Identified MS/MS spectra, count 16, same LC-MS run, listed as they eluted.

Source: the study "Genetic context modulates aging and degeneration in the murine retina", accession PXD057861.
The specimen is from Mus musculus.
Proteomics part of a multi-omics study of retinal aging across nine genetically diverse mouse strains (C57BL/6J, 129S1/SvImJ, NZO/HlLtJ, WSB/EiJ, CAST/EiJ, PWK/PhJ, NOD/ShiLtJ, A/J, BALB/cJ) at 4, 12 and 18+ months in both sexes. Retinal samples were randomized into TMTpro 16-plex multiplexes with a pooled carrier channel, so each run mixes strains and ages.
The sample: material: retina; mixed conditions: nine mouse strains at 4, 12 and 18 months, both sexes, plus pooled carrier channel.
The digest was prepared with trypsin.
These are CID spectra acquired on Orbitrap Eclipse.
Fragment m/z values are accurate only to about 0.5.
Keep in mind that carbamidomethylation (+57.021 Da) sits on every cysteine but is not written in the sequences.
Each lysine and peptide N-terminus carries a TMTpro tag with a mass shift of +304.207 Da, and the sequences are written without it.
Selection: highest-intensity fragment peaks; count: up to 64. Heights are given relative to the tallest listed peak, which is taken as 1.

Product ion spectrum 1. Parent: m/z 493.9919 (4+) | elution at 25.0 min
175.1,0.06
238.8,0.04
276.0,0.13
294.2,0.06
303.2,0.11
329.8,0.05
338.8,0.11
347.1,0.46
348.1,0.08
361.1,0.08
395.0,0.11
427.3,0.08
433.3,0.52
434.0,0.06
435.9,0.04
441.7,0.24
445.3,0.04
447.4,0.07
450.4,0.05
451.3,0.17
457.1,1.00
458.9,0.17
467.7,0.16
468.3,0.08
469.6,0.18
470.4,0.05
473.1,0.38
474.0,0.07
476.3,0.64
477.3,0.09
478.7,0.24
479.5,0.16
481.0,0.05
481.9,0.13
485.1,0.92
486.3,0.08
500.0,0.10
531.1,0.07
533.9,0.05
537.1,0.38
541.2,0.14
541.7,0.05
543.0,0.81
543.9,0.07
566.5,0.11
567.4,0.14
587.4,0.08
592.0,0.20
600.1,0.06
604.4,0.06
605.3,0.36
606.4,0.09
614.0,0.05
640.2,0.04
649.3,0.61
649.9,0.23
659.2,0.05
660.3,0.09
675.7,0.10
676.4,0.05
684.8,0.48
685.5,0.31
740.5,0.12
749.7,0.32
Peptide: RPHCPETDAEEATR - 99%
Cleavages seen: 7 of 13 | Neutral mass: 1971.938 Da
Marked peaks:
b9+++: 457.1
b11+++: 543.0
y4: 476.3
b8++: 649.3
a1: 433.3
b9++: 684.8
y3: 347.1
y5: 605.3
b10++: 749.7
b7++: 592.0
b6++ or b2-NH3: 541.2
y2: 276.0
b10-H2O++: 740.5
y5++: 303.2
b7+++: 395.0
y6++: 338.8
b10+++: 500.0
y4 isotope: 477.3
y5 isotope: 606.4
y1: 175.1
y6: 676.4

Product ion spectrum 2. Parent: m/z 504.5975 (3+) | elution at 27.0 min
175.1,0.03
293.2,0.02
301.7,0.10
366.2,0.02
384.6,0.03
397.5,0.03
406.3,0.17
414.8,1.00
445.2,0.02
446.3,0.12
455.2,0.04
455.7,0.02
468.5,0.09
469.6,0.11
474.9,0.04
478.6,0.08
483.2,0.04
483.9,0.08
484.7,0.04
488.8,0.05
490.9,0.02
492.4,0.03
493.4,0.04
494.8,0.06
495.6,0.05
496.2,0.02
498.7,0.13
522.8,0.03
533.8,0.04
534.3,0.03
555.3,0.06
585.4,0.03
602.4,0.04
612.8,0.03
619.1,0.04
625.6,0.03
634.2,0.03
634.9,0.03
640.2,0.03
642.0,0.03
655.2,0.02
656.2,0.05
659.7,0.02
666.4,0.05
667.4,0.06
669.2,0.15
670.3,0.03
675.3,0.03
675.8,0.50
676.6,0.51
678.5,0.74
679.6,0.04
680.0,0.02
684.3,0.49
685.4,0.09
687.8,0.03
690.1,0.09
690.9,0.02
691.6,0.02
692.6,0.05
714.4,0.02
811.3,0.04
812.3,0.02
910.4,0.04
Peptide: YSEPERPSSR - 99%
Cleavages seen: 6 of 9 | Neutral mass: 1510.771 Da
Marked peaks:
y7++: 414.8
b3: 684.3
b9++: 669.2
p-H2O+++: 498.7
y4: 446.3
y5++: 301.7
b1: 468.5
b3 isotope: 685.4
b2: 555.3
b3-H2O: 666.4
b5: 910.4
y5: 602.4
b6++: 533.8
y9++: 522.8

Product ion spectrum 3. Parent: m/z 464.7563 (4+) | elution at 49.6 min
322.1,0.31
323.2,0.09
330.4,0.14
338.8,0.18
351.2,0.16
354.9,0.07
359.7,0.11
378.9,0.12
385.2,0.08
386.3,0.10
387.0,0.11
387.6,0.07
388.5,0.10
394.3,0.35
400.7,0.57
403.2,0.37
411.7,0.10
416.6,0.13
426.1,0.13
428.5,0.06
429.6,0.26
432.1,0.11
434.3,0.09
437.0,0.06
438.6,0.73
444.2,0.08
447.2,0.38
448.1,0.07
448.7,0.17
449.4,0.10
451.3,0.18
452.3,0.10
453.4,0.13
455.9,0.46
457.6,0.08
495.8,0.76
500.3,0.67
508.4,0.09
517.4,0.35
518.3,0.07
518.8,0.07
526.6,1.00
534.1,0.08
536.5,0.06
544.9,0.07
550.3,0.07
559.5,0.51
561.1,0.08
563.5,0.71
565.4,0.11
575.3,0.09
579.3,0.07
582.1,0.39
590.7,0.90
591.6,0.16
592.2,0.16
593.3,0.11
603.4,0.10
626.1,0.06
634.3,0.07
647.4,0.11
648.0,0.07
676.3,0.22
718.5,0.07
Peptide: EELEQTYHAK - 95%
Cleavages seen: 5 of 9 | Neutral mass: 1854.996 Da
Marked peaks:
y6++: 526.6
b2: 563.5
y7+++: 394.3
b3: 676.3
y1: 451.3
y8++: 647.4
b1: 434.3

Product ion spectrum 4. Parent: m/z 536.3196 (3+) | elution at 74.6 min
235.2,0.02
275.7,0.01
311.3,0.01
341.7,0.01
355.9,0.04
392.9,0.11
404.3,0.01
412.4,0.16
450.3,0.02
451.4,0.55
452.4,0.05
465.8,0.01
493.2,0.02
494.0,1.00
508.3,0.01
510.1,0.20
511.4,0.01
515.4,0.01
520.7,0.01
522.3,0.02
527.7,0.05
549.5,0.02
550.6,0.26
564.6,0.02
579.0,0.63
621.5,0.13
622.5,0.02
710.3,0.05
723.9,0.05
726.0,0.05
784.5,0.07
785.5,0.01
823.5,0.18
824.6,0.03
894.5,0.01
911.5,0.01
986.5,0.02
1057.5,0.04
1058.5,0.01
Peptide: QNYLYAVK - 99%
Cleavages seen: 5 of 7 | Neutral mass: 1605.937 Da
Marked peaks:
b5++: 494.0
b7++: 579.0
y1: 451.4
b4: 823.5
b4++: 412.4
y3: 621.5
y4++: 392.9
y4: 784.5
y1 isotope: 452.4
b3: 710.3
b3++: 355.9
b6: 1057.5
b4 isotope: 824.6
b5: 986.5
y3 isotope: 622.5
y4 isotope: 785.5
b6 isotope: 1058.5

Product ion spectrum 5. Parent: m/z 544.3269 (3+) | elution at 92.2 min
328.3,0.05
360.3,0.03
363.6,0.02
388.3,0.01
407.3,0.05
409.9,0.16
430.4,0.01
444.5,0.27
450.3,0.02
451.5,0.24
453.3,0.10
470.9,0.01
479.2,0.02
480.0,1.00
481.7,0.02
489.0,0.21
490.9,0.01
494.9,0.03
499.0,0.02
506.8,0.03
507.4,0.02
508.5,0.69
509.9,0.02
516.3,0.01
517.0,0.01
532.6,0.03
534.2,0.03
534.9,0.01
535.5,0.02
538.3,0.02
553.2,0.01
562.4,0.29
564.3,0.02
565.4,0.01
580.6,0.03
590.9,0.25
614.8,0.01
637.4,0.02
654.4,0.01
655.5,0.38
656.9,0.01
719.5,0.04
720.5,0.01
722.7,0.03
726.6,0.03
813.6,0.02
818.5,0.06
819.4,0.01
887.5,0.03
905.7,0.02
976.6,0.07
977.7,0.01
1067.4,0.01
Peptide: LTEAVSAFGK - 99%
Cleavages seen: 6 of 9 | Neutral mass: 1629.959 Da
Marked peaks:
b7-H2O++: 480.0
y2: 508.5
y3: 655.5
b8++: 562.4
b6-H2O++: 444.5
b9++: 590.9
y1: 451.5
b7++: 489.0
b5++: 409.9
b6++: 453.3
b7: 976.6
b5: 818.5
y3++: 328.3
y5++: 407.3
b4: 719.5
y4: 726.6
b6-H2O: 887.5
b6: 905.7
y3-H2O: 637.4
b4 isotope: 720.5
b5 isotope: 819.4
b7 isotope: 977.7

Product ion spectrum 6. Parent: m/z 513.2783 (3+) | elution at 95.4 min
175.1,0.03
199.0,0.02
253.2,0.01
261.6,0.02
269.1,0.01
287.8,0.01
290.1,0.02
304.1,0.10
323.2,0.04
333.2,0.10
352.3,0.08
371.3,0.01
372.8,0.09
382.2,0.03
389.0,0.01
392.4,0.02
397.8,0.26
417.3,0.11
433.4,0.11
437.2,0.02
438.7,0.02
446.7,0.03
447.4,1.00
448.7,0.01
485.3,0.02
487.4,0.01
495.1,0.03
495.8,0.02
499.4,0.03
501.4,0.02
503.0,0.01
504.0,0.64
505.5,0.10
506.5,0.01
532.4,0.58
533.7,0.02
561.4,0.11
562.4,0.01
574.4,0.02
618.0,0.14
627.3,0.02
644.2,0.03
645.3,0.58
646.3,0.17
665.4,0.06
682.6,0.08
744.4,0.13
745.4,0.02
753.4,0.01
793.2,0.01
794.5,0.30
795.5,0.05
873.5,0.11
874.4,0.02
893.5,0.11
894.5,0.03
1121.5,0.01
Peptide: SICEVLDLER - 99%
Cleavages seen: 9 of 9 | Neutral mass: 1536.813 Da
Marked peaks:
b5++: 447.4
b6++: 504.0
y5: 645.3
y4: 532.4
b4: 794.5
b4++: 397.8
y5 isotope: 646.3
b8++: 618.0
y6: 744.4
b5: 893.5
y3: 417.3
b7++: 561.4
y7: 873.5
b3++: 333.2
y2: 304.1
b2: 505.5
y6++: 372.8
b9++: 682.6
b3: 665.4
b4 isotope: 795.5
y5++: 323.2
y1: 175.1
b5 isotope: 894.5
b1: 392.4
y6 isotope: 745.4
y7++: 437.2
y7 isotope: 874.4
b2 isotope: 506.5

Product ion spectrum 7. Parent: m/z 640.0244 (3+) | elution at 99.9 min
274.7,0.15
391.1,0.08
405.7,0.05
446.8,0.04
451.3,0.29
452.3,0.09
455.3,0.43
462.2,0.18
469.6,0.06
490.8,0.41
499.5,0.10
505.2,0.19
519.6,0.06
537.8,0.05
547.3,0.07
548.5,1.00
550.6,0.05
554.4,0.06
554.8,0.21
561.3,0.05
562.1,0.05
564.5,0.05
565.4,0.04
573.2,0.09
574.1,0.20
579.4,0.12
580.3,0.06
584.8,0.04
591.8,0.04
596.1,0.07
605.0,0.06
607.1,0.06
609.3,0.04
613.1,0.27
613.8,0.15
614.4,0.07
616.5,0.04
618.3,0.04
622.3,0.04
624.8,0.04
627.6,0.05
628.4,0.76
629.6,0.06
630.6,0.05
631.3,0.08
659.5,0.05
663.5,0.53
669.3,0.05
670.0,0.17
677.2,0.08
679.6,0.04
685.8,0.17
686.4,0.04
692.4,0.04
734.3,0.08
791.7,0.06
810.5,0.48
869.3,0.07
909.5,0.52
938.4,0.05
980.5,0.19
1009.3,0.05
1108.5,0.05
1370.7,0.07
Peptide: YDNLVAQFDPK - 98%
Cleavages seen: 5 of 10 | Neutral mass: 1917.051 Da
Marked peaks:
y2: 548.5
b8++: 628.4
y3: 663.5
b5: 909.5
y4 or b4: 810.5
b5++: 455.3
b6++: 490.8
y1: 451.3
y7++ or b7++: 554.8
y6++: 505.2
b6: 980.5
b9++: 685.8
y2++: 274.7
y1 isotope: 452.3
b9: 1370.7
a3: 669.3

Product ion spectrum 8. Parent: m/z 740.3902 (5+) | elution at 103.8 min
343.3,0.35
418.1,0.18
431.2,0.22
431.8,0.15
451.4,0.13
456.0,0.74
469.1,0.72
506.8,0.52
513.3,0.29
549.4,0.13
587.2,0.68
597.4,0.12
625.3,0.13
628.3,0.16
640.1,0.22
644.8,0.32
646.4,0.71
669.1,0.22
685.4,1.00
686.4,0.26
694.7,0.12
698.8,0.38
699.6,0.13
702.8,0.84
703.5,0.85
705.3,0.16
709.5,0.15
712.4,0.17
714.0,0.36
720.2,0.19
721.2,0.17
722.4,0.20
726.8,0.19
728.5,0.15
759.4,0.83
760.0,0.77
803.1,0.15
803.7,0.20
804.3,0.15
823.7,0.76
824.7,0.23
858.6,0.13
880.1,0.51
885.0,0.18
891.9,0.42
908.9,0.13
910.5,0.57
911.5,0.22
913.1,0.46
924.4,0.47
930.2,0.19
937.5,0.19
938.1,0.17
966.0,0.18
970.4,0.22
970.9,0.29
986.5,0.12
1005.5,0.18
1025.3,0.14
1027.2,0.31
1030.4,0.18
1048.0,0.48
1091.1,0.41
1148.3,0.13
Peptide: KAEPQELLQLDGYTVDYTDPQPGLEGGR - 90%
Cleavages seen: 11 of 27 | Neutral mass: 3696.915 Da
Marked peaks:
y7: 685.4
b8++: 759.4
b9++: 823.7
y9++: 456.0
b6++: 646.4
y9: 910.5
b10++: 880.1
y17++: 913.1
y20++: 1091.1
y7++: 343.3
y19++: 1027.2
y5-H2O or y10++: 513.3
y7 isotope: 686.4
y18++: 970.4
y9 isotope: 911.5
b3 or b11++: 937.5
y4: 418.1
b12++: 966.0
y15++: 803.1
a1: 709.5
y10: 1025.3

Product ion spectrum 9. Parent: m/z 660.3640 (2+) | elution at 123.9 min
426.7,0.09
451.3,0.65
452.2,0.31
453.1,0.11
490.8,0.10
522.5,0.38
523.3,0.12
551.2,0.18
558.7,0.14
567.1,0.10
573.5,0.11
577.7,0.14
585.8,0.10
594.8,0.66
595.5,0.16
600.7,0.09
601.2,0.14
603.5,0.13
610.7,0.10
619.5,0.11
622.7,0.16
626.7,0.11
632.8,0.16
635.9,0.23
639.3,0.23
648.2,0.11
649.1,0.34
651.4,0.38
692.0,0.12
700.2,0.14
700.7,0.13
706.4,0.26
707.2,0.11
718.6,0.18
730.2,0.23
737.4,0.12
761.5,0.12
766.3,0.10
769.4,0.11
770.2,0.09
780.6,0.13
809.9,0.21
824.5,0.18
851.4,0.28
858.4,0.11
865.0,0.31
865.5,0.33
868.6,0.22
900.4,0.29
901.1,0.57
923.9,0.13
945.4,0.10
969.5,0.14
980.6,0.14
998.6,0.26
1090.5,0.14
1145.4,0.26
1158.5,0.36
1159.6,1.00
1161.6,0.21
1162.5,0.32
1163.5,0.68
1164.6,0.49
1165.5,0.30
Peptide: FVWNFFR - 90%
Cleavages seen: 6 of 6 | Neutral mass: 1318.713 Da
Marked peaks:
y3-H2O: 451.3
p-H2O++: 651.4
b4: 851.4
b5: 998.6
b6: 1145.4
y6: 868.6
b2: 551.2
b3: 737.4
y5: 769.4

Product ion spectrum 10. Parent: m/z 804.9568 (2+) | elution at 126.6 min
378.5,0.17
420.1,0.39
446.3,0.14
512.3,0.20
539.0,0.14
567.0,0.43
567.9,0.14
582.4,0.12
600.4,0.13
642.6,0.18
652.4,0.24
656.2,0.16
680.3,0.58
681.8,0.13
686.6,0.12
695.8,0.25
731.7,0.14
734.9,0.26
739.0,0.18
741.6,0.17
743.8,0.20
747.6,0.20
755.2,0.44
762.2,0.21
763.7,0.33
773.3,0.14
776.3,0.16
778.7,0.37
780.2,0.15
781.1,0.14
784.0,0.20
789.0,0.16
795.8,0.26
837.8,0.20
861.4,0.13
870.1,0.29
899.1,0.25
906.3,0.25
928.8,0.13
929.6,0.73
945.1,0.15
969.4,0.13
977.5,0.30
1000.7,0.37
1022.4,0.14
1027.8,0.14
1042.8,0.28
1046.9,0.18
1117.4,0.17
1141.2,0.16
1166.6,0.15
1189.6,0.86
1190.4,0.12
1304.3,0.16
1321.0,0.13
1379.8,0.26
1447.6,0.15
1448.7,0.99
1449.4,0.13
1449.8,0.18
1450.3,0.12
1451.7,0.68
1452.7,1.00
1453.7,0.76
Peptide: DFLPSLWASIR - 98%
Cleavages seen: 4 of 10 | Neutral mass: 1607.899 Da
Marked peaks:
y10: 1189.6
y8: 929.6
b3: 680.3
b1: 420.1
b6: 977.5
p-H2O++: 795.8
a3: 652.4
y4: 446.3

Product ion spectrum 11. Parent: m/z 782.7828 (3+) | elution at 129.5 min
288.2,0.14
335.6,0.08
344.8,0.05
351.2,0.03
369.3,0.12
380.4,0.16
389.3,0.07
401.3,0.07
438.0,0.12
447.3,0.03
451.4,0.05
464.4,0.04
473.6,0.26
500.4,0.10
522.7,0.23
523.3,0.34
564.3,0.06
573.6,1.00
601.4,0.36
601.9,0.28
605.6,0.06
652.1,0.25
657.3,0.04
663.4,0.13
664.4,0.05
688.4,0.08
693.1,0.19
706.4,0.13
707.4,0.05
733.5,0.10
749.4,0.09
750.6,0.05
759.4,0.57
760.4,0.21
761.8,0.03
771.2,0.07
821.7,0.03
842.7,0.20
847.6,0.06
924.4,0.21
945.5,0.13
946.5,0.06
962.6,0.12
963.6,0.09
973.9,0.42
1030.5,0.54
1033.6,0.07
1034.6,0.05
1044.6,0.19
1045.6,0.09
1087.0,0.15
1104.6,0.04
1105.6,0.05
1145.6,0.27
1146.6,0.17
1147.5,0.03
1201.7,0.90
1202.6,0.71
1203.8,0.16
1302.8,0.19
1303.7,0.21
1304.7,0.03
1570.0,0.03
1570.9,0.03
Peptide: AAGTTAPAVTPAADALYVLLR - 99%
Cleavages seen: 17 of 20 | Neutral mass: 2345.327 Da
Marked peaks:
b10++: 573.6
y11: 1201.7
y11 isotope: 1202.6
b6-H2O: 759.4
b19++: 1030.5
b18++: 973.9
y11++: 601.4
b10: 1145.6
y12++: 652.1
b17++: 924.4
b6-H2O isotope: 760.4
b16++: 842.7
y12: 1302.8
b13++: 693.1
b9: 1044.6
b10 isotope: 1146.6
b20++: 1087.0
y2: 288.2
y5: 663.4
b8: 945.5
b5: 706.4
b7++: 438.0
y8: 962.6
y4: 500.4
b9 isotope: 1045.6
b5-H2O: 688.4
y9: 1033.6
y3: 401.3
b8 isotope: 946.5
y7: 847.6
b10-H2O++: 564.3
y9 isotope: 1034.6
b5 isotope: 707.4
y5 isotope: 664.4
b12++: 657.3
y10: 1104.6
b15: 1570.9
b2: 447.3
y15: 1570.0

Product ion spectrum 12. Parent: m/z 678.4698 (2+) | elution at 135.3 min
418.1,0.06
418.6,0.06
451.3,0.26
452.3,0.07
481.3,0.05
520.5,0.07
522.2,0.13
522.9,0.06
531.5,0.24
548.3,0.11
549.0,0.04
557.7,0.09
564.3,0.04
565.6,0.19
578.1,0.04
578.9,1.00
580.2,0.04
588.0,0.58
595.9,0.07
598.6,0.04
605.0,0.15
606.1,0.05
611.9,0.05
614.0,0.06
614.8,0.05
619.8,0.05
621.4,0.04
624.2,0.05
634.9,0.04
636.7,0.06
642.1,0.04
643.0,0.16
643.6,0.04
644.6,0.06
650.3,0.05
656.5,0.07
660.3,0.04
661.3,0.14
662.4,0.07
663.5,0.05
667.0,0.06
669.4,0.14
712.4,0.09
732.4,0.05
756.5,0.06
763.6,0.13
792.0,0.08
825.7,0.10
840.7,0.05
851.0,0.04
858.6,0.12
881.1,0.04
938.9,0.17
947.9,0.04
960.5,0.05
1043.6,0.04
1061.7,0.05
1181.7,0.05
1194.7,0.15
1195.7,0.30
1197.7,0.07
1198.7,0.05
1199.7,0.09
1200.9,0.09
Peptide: LLLTLPLLR - 90%
Cleavages seen: 4 of 8 | Neutral mass: 1354.925 Da
Marked peaks:
b2: 531.5
y8: 938.9
p-H2O++: 669.4
b5: 858.6
y7: 825.7
y6: 712.4
b3: 644.6
b1: 418.6
b5-H2O: 840.7

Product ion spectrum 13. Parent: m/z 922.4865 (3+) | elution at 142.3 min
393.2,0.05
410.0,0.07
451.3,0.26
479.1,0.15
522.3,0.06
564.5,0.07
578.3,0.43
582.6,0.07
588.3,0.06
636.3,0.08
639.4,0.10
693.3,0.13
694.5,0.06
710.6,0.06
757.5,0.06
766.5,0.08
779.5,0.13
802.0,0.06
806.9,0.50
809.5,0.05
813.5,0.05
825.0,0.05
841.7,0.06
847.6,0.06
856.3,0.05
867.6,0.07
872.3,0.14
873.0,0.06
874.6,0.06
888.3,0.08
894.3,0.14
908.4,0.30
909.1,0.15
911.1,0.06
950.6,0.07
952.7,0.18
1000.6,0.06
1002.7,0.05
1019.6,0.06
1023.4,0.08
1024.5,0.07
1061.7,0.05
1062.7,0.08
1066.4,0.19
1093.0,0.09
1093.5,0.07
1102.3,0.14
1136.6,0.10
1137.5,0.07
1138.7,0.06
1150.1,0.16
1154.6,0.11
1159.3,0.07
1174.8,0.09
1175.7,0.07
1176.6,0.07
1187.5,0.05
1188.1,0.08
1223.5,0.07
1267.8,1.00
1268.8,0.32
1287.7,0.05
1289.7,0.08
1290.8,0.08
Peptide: VDSLQTLLDGPSVLVCAGNEAFR - 99%
Cleavages seen: 11 of 22 | Neutral mass: 2764.438 Da
Marked peaks:
b13-H2O++: 806.9
a3: 578.3
b14++: 872.3
y6: 693.3
y10: 1136.6
b8: 1174.8
b9: 1289.7
y9: 1023.4
y5: 636.3
y10 isotope: 1137.5
b8 isotope: 1175.7
y4: 522.3
y13++: 710.6
y6 isotope: 694.5
b5: 847.6
b7: 1061.7
y3: 393.2

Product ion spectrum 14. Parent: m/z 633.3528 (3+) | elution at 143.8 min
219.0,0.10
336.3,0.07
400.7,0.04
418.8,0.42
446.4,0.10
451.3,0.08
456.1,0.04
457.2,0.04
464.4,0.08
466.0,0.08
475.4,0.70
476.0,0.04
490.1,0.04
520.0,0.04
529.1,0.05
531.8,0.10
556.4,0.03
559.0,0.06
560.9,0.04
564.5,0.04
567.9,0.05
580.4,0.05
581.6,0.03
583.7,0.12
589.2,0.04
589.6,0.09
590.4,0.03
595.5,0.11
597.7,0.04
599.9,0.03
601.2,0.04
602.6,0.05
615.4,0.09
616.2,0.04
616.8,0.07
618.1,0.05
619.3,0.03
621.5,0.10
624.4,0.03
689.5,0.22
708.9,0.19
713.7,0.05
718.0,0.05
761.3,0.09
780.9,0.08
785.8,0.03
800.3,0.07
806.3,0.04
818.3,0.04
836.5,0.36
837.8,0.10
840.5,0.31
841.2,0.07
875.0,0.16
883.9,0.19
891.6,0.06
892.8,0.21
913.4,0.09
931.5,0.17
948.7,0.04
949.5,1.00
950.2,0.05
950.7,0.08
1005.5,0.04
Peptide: VLTAFLPDSSVSGTSL - 90%
Cleavages seen: 7 of 15 | Neutral mass: 1897.037 Da
Marked peaks:
y10: 949.5
b6++ or y10++: 475.4
b5++: 418.8
b5: 836.5
b14++: 840.5
b4: 689.5
b11-H2O++: 708.9
b15++: 883.9
b6-H2O or y10-H2O: 931.5
b15-H2O++: 875.0
y5-H2O: 446.4
y2: 219.0
b12++: 761.3
y5: 464.4
b11++: 718.0

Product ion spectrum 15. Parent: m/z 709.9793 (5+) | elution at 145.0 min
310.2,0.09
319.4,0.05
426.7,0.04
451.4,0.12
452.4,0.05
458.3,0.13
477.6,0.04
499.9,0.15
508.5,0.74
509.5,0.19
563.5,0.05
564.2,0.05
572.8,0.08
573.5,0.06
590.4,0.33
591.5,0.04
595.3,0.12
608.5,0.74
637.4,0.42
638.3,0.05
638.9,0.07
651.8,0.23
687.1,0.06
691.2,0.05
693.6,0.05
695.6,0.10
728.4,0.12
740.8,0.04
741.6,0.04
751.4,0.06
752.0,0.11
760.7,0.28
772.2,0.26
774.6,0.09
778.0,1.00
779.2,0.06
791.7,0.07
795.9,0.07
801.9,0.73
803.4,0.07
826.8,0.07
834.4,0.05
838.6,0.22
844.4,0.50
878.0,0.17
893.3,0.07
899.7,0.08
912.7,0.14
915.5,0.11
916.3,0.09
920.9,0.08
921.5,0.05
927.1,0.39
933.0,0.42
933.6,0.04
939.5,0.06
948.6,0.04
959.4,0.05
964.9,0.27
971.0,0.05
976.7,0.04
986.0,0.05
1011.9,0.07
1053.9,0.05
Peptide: GDIPDLTQAPSSLMETLEQHLNTLEGK - 90%
Cleavages seen: 8 of 26 | Neutral mass: 3544.860 Da
Marked peaks:
y18+++: 778.0
y8++ or b9++: 608.5
y2: 508.5
y19+++: 801.9
y20+++: 844.4
y3: 637.4
b3: 590.4
y2 isotope: 509.5
y21+++: 878.0
b6++: 458.3
y1: 451.4
b6: 915.5
y3 isotope: 638.3
y1 isotope: 452.4
b3 isotope: 591.5

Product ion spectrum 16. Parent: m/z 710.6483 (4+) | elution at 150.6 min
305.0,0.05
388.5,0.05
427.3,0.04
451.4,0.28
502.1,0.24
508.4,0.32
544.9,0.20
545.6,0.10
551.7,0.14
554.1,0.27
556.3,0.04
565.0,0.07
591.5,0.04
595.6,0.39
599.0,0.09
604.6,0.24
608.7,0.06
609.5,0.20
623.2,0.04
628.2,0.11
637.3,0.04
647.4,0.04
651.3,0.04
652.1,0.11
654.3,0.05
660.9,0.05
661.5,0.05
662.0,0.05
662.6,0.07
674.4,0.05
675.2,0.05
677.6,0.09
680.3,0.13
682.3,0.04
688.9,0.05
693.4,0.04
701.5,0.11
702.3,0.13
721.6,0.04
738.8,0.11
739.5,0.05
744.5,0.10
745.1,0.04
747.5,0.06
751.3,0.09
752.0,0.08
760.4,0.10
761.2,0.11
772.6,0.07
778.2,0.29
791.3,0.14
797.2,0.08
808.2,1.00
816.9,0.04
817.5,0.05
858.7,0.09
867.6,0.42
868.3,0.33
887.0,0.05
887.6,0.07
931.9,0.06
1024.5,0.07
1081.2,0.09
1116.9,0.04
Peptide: DLGADIIVDMATLTGAQGIATGK - 90%
Cleavages seen: 9 of 22 | Neutral mass: 2838.564 Da
Marked peaks:
b13-H2O++: 808.2
b14++: 867.6
y2: 508.4
y1: 451.4
y9++: 554.1
y10++: 604.6
b7++: 502.1
y3: 609.5
y4: 680.3
y11-H2O++: 652.1
b12++: 760.4
b14-H2O++: 858.7
b4: 661.5
y11++: 660.9
y3-H2O: 591.5